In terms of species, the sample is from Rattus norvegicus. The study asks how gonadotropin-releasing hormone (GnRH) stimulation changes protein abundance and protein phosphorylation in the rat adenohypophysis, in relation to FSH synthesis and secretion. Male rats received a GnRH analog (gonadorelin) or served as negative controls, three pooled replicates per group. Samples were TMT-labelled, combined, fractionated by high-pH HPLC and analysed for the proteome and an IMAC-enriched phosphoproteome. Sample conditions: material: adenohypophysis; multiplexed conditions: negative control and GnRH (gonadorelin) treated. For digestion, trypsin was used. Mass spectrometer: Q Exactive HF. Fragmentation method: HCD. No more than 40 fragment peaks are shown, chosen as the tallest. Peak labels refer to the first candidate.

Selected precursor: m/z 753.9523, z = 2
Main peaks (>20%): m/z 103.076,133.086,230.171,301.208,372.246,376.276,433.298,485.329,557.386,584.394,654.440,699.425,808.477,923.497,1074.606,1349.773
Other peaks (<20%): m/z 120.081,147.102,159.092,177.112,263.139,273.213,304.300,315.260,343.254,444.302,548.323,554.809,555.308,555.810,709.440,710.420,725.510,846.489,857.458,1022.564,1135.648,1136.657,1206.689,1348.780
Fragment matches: 376.276 = y1, 433.298 = y2, 548.323 = y3, 808.477 = y5, 923.497 = y6, 1022.564 = y7, 1135.648 = y8, 1206.689 = y9, 301.208 = b1, 372.246 = b2, 485.329 = b3, 584.394 = b4, 699.425 = b5, 846.489 = b6, 1074.606 = b8, 273.213 = a1, 120.081 = imm(F), 230.171 = tag ion, 1136.657 = y8 isotope
Suggested sequence: (tmt)-AALVDFLDGK(tmt) [99%]
Theoretical neutral mass: 1505.8859 Da | Precursor mass error: +2.7 ppm | Backbone bonds with an ion: 9 of 9 | Neutral mass: 1505.890 Da